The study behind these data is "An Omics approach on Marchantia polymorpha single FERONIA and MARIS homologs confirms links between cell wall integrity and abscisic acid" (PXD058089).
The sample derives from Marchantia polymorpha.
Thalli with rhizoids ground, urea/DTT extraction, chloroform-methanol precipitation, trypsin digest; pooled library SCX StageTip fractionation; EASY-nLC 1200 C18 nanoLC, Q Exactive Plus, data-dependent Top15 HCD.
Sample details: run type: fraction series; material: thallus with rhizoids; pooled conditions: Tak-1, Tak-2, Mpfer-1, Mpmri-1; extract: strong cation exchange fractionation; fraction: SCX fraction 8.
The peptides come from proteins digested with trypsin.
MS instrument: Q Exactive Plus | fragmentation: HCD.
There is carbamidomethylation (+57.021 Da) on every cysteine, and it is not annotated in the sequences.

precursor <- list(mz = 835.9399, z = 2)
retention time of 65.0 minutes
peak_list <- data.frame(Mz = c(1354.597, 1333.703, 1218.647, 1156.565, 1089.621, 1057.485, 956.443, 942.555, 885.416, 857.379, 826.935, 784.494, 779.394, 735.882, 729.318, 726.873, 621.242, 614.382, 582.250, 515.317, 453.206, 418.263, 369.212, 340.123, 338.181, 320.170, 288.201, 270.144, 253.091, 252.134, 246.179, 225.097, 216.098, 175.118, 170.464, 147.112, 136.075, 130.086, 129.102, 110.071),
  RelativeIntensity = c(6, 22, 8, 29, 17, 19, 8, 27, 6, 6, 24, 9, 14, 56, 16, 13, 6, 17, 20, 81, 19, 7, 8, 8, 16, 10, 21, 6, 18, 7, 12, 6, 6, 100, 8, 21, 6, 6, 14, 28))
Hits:
  LSHDEFGTAVVPTAVK, probability 99%
Modified residues: none
Elemental formula: C75H119N19O24
Monoisotopic mass: 1669.8675 Da
Error: -1.4 ppm
Bond coverage: 12 of 15
Neutral mass: 1669.865 Da
Annotated peaks:
- 147.112: y1
- 246.179: y2
- 418.263: y4
- 515.317: y5
- 614.382: y6
- 784.494: y8
- 942.555: y10
- 1089.621: y11
- 1333.703: y13
- 735.882: y14²⁺
- 779.394: y15²⁺
- 338.181: b3
- 453.206: b4
- 582.250: b5
- 729.318: b6
- 1057.485: b10
- 1156.565: b11
- 129.102: y1-H2O
- 130.086: y1-NH3
- 726.873: y14-H2O²⁺
- 320.170: b3-H2O
- 826.935: precursor-H2O²⁺
- 225.097: internal-SH
- 252.134: internal-PTA-H2O
- 253.091: internal-HD
- 270.144: internal-PTA
- 340.123: internal-SHD
- 369.212: internal-VPTA
- 110.071: imm. H